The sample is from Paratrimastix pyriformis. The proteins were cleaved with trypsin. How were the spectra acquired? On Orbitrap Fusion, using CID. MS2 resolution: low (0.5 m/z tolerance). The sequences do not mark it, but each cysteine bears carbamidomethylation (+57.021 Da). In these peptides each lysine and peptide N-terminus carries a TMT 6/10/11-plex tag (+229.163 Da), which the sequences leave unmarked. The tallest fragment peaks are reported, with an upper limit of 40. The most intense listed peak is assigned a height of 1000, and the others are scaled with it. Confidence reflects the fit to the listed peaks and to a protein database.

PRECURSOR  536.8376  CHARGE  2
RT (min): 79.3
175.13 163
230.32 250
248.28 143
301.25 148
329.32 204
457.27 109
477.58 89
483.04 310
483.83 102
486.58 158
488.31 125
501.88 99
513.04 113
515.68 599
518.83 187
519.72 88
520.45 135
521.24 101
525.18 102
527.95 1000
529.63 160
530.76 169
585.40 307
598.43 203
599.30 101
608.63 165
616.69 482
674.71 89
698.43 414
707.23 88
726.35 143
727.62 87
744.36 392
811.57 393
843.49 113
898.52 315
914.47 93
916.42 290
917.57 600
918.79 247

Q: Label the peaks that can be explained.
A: y1 = 175.13 | y4 = 488.31 | y6 = 744.36 | b1 = 329.32 | b2 = 457.27 | b3 = 585.40 | b4 = 698.43 | b5 = 811.57 | b6 = 898.52 | y5-H2O = 598.43 | a1 = 301.25 | parent-H2O++ = 527.95 | y5-H2O M+1 = 599.30

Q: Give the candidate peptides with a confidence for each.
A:
* VQQLLSR (0.99)

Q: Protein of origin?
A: AAA ATPase midasin (PAPYR_4090, A0ABQ8UKG5), residues 4916 to 4922.

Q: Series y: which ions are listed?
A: y1, y4 and y6.

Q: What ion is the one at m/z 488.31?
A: That's y4 at m/z 488.31, in other words the last 4 residues (LLSR), charge 1+.

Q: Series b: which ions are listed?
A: b1, b2, b3, b4, b5 and b6.